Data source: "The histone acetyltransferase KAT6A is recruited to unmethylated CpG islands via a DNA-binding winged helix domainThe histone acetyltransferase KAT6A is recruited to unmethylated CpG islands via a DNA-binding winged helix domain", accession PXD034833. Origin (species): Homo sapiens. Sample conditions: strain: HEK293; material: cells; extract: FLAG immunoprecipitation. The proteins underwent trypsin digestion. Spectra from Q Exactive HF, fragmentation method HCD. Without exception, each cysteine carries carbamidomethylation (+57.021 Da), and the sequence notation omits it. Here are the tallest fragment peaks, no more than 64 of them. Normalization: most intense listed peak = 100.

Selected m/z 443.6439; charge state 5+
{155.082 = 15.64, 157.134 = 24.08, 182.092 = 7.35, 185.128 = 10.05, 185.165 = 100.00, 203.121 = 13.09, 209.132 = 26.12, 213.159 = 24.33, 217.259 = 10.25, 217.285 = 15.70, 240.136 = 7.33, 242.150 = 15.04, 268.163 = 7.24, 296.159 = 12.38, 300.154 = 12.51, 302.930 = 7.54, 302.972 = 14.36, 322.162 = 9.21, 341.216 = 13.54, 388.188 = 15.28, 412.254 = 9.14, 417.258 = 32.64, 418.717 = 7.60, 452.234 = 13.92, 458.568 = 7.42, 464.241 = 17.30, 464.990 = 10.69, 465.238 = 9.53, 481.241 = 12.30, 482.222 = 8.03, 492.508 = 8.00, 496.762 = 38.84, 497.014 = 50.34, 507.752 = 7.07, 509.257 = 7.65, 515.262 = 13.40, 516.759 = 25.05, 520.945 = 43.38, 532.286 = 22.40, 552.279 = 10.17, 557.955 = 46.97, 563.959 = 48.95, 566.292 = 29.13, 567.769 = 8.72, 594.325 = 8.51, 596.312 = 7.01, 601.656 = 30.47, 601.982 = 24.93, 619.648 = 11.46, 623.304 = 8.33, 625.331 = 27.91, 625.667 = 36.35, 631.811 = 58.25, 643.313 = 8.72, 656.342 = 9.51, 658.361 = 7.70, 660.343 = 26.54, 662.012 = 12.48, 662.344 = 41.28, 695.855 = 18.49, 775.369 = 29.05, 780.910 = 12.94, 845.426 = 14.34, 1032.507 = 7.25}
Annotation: 157.134 int. AL-CO, 185.128 int. AL, 185.165 a2, 209.132 y4²⁺, 213.159 b2, 242.150 int. LQ, 300.154 int. LEG, 322.162 y6-NH3²⁺, 341.216 b3, 388.188 y7²⁺, 412.254 b4, 417.258 y4, 452.234 y8²⁺, 464.241 y12³⁺, 507.752 y9-H2O²⁺, 515.262 y5-NH3, 516.759 y9²⁺, 520.945 y14³⁺, 532.286 y5, 563.959 y15³⁺, 566.292 y10²⁺, 601.656 y16³⁺, 623.304 y11-NH3²⁺, 625.331 y17³⁺, 625.667 y17³⁺+i, 631.811 y11²⁺, 643.313 y6-NH3, 660.343 y6, 695.855 y12²⁺, 775.369 y7, 780.910 y14²⁺, 845.426 y15²⁺, 1032.507 y9
Best candidate: VLQALEGLKMVEKDQDGGRK [confident]
Mods: none
Molecular formula: C94H164N28O31S
Theoretical neutral mass: 2213.1838 Da
Precursor mass error: -0.3 ppm
Intensity explained: 63%
Bonds covered: 14 of 19
Protein's organism: Homo sapiens
Measured neutral mass: 2213.183 Da
Stretches of unproven order: V1-L2, G7-L8, G17-K20